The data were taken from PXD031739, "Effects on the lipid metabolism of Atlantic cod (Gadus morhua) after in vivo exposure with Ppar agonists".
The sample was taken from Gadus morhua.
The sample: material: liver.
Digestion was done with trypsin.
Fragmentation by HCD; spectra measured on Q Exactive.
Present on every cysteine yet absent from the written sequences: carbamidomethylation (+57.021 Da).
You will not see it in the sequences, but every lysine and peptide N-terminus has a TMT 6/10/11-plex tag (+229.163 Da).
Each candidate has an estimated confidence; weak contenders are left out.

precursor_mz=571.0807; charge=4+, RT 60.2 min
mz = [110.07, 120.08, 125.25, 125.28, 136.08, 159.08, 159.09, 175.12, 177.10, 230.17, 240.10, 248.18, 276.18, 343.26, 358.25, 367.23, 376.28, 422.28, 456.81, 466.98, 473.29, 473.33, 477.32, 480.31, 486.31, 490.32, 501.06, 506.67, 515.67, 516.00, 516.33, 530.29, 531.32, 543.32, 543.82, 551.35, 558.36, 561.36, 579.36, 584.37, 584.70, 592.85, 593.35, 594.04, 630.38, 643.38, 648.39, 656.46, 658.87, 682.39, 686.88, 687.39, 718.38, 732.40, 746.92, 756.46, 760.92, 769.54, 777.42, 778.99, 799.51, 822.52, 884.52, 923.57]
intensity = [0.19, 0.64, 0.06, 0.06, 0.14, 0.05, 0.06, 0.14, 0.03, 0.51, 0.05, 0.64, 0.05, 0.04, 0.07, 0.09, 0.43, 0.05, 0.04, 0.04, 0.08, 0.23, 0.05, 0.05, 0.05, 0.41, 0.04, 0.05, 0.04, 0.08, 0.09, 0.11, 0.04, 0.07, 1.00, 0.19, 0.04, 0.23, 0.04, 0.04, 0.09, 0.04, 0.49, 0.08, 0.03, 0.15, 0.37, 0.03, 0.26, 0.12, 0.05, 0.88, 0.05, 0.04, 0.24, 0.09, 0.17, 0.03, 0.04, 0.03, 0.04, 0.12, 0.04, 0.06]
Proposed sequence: KQQQDVMGFLSANK
Estimated probability: 99%
Modified residues: only the fixed ones
Elemental formula: C92[13C]12H172N23[15N]3O28S
Error: +3.0 ppm
Explained intensity: 58%
Bonds covered: 12 of 13
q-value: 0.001
Taxon: Gadus morhua
What each peak is: 376.28 = y1; 490.32 = y2; 561.36 = y3; 648.39 = y4; 358.25 = b2²⁺; 422.28 = b3²⁺; 486.31 = b4²⁺; 543.82 = b5²⁺; 593.35 = b6²⁺; 658.87 = b7²⁺; 687.39 = b8²⁺; 760.92 = b9²⁺; 473.29 = y2-NH3; 630.38 = y4-H2O; 159.08 = internal SA; 120.08 = F immonium; 230.17 = cleaved tag